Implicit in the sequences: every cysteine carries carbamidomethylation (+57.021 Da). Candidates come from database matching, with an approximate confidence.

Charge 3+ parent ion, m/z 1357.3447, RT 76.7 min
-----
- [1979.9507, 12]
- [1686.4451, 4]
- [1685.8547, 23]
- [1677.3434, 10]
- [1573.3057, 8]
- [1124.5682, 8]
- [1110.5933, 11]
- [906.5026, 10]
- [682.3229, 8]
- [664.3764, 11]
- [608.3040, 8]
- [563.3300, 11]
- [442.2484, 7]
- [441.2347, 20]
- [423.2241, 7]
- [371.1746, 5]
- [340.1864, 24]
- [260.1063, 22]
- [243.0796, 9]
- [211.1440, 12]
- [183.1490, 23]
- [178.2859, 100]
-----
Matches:
* VCPIETPEGPNIGLINSLSVYAQTNEYGFLETPYRK, 0.60
Precursor neutral mass: 4069.012 Da
Fragment assignments: b2 at 260.11; int. PIE at 340.19; int. CPI at 371.17; int. PIET at 441.23; y4 at 563.33; int. PEGPNI at 608.30; y5 at 664.38; b6-H2O at 682.32; y7 at 906.50; y9 at 1110.59; y30-NH3 2+ at 1677.34; y30 2+ at 1685.85; y16 at 1979.95

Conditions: Sample organism: Escherichia coli. Digestion: trypsin. MS/MS acquired on Orbitrap Fusion Lumos.